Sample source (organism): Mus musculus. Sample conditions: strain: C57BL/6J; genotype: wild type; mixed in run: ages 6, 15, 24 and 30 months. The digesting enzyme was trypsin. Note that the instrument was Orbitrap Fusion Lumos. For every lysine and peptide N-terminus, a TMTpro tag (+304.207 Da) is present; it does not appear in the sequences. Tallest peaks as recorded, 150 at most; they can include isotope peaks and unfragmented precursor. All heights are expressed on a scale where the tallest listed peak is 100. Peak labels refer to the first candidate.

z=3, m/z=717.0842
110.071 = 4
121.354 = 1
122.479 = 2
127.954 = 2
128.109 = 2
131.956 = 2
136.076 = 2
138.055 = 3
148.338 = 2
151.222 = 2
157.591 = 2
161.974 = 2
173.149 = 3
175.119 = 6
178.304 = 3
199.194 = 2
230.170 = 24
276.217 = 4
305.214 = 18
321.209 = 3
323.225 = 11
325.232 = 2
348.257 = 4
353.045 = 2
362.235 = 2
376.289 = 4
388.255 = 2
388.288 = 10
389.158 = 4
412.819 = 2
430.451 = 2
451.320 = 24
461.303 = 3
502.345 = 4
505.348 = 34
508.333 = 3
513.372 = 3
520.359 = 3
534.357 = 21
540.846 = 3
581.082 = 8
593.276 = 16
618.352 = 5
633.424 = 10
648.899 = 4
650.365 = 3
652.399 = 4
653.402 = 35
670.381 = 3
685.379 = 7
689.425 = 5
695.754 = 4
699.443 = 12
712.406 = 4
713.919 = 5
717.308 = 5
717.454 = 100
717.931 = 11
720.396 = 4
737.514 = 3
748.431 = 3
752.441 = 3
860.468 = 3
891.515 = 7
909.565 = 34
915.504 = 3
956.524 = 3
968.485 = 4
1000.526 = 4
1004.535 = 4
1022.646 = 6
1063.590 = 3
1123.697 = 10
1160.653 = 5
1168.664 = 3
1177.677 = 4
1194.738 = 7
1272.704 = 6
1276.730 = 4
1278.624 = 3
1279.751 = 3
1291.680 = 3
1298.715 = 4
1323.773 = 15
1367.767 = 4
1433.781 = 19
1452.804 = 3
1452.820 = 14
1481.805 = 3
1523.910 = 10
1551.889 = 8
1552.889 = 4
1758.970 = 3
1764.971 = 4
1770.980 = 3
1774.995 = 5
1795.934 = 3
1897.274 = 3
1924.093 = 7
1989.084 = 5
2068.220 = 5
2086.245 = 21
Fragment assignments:
305.214,cleaved tag
451.320,y_1
534.357,y_2-CH4SO
633.424,y_3-CH4SO
695.754,p-CH4SO³⁺
737.514,b_1
891.515,y_5-CH4SO
909.565,b_3
1022.646,b_4
1063.590,y_7-CH4SO
1123.697,b_5
1194.738,b_6
1323.773,b_7
1452.820,b_8
1551.889,b_9
1552.889,b_9 13C
Top candidate: KGDLTAEEVM[+15.9949]K, 99%
Monoisotopic mass: 2148.2282 Da; Precursor error: +1.2 ppm; Explained intensity: 25%; Backbone bonds with an ion: 9 of 10; Source protein: Uncharacterized protein KIAA1143 homolog (Q8K039); Protein positions: 64-74; Protein's organism: Mus musculus; Observed mass: 2148.231 Da; Order not fixed by the main ion series: G2-D3